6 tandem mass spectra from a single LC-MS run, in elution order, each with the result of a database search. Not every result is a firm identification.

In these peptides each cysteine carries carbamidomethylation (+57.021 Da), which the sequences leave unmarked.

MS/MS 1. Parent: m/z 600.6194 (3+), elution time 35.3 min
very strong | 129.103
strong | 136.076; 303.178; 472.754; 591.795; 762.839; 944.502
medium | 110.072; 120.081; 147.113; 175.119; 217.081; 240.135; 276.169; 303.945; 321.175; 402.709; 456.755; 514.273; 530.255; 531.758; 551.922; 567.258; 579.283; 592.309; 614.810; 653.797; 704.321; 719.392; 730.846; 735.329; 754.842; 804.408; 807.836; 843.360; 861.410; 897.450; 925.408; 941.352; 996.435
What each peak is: 147.113 y1+ +K | 925.408 y9+ | 996.435 y10+ +A | 567.258 y11++ +H | 762.839 y14++ +VEY | 276.169 b2+ +FK | 804.408 b6+ | 402.709 b6++ | 129.103 y1-H2O+ | 861.410 y9-CH4SO+ | 730.846 y14-CH4SO++ | 530.255 b10-NH3++ | 579.283 parent-CH4SO+++ | 110.072 H immonium | 120.081 F immonium | 136.076 Y immonium
Candidate: FKVEYHAGGSTQNSM[+15.9949]K, probability 90%

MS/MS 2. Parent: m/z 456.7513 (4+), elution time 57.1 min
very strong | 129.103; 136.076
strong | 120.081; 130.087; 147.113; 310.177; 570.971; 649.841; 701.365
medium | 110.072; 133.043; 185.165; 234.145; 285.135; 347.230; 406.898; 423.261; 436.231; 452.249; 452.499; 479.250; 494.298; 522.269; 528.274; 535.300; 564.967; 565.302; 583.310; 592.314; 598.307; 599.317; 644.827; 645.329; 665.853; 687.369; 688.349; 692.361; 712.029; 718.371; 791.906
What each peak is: 147.113 y1+ +K | 310.177 y2+ +Y | 423.261 y3+ +I | 494.298 y4+ +A | 599.317 y10++ | 649.841 y11++ +T | 718.371 y12++ +H | 479.250 y12+++ | 791.906 y13++ +F | 528.274 y13+++ | 570.971 y14+++ +K | 592.314 b10++ | 665.853 b11++ +F | 701.365 b12++ +A | 129.103 y1-H2O+ | 130.087 y1-NH3+ | 583.310 b10-H2O++ | 692.361 b12-H2O++ | 452.249 parent-H2O++++ | 452.499 parent-NH3++++ | 285.135 internal FH | 645.329 internal PESFAI | 110.072 H immonium | 120.081 F immonium | 136.076 Y immonium
Candidate: LKFHTSRPESFAIYK, probability 99%

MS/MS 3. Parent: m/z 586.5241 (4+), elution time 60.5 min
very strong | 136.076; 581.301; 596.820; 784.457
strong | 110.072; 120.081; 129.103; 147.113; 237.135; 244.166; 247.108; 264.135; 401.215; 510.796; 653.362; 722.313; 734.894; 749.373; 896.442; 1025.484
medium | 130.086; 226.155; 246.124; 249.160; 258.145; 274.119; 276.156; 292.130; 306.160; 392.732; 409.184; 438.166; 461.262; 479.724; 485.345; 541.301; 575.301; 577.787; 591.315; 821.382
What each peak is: 306.160 y2+ +MR | 237.135 b2+ +HV | 110.072 H immonium | 120.081 F immonium
Candidate: HVLIHTGEKPFECDVCDMR, probability 45%

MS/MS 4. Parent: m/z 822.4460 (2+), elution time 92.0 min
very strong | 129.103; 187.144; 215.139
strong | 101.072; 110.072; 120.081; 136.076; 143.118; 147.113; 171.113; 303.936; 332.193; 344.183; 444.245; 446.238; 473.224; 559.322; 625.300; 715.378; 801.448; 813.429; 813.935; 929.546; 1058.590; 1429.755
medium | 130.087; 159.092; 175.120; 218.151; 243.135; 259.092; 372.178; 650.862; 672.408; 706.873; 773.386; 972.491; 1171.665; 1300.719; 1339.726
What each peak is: 147.113 y1+ +K | 332.193 y3+ +GQ | 446.238 y4+ +N | 559.322 y5+ +L | 672.408 y6+ +L | 801.448 y7+ +E | 929.546 y8+ +K | 1058.590 y9+ +E | 1171.665 y10+ +L | 1300.719 y11+ +E | 650.862 y11++ | 1429.755 y12+ +E | 715.378 y12++ | 215.139 b2+ +TI | 344.183 b3+ +E | 473.224 b4+ +E | 972.491 b8+ | 129.103 y1-H2O+ | 130.087 y1-NH3+ | 706.873 y12-NH3++ | 187.144 a2+ | 813.935 parent-NH3++ | 243.135 internal IE | 259.092 internal EE | 372.178 internal IEE | 101.072 Q immonium
Candidate: TIEELEKELLNGQK, probability 99%

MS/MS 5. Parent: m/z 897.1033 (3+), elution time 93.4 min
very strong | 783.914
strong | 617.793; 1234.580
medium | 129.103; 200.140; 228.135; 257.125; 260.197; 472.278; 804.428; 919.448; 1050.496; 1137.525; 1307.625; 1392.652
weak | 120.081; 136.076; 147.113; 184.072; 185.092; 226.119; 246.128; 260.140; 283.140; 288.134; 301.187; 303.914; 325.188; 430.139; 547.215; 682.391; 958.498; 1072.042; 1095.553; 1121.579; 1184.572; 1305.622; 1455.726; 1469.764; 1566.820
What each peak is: 147.113 y1+ +K | 301.187 y3+ +GP | 804.428 y7+ | 919.448 y8+ +D | 1050.496 y9+ +M | 1137.525 y10+ +S | 1234.580 y11+ +P | 617.793 y11++ | 1305.622 y12+ +A | 1392.652 y13+ +S | 958.498 y18++ | 1072.042 y20++ +NL | 1121.579 y21++ +V | 547.215 b6+ | 1184.572 b12+ | 1455.726 b15+ +ISA | 129.103 y1-H2O+ | 1307.625 y25-H2O++ | 184.072 b3-H2O+ | 430.139 b5-H2O+ | 185.092 internal PS | 226.119 internal PQ | 283.140 internal GPQ | 120.081 F immonium
Candidate: GSGMDVNLKGPQISAPSMDFNLEGPK, probability 99%
Probable co-eluting peptide: NLPPQEQMISALPDIK, charge 2, m/z 897.48; its peaks: 228.135 b2+ | 260.197 y2+ | 325.188 b3+ | 472.278 y4+ | 1469.764 y13+ | 1566.820 y14+

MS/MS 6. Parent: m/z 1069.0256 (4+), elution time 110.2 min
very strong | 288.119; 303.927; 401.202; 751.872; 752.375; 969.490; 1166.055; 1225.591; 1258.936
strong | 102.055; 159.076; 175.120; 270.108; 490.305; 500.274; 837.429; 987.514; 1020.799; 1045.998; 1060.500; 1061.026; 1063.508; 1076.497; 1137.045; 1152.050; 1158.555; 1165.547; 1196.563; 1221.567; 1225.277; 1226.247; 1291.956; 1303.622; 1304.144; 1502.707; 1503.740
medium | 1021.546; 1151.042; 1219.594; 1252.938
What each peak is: 751.872 y13++ | 1151.042 y20++ | 159.076 b2+ +GT | 288.119 b3+ +E | 401.202 b4+ +L | 500.274 b5+ +V | 270.108 b3-H2O+ | 102.055 E immonium | 752.375 y13++ M+1
Candidate: GTELVTSLTSVLHDDKEFPNPEVFDPGHFLDENGNFKK, probability 60%

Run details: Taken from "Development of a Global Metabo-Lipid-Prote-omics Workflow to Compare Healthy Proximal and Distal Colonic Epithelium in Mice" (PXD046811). The specimen is from Mus musculus. MTBE/MeOH/NH4Cl extraction; protein pellet lysed in urea, reduced, alkylated, trypsin digested, C18 desalted; nanoLC Q Exactive HF-X, DDA, positive mode. Sample conditions: genotype: wild type; health: healthy. Digestion was done with trypsin. Tandem mass spectra were obtained on Q Exactive HF-X by means of HCD fragmentation.